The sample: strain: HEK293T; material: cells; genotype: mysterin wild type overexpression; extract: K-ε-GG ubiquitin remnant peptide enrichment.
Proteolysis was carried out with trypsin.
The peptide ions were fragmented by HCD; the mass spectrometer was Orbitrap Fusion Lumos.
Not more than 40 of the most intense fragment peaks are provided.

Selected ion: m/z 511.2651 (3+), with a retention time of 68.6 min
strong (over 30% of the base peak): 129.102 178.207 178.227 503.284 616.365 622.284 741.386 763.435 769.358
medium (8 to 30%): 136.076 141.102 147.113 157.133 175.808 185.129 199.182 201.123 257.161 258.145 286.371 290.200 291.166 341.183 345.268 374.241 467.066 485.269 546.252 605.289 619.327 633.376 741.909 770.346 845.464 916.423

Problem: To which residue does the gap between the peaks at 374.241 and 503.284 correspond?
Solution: Between the peaks lies a gap of 129.043, matching glutamate (E), for which the residue mass is 129.043.

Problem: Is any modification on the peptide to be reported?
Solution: Yes. Modification entry: a diglycine remnant of ubiquitin on K1.

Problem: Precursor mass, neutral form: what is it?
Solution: The calculation (m/z − 1.00728) × 3 returns 1530.773 Da.

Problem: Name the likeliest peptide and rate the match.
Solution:
#1 K(+114.04)TDYFFLEVQK, very strong

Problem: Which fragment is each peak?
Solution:
147.11,y_1
374.24,y_3
503.28,y_4
616.37,y_5
763.44,y_6
622.28,b_4
769.36,b_5
916.42,b_6
129.10,y_1-H2O
257.16,y_2-H2O
258.15,y_2-NH3
485.27,y_4-H2O
136.08,Y immonium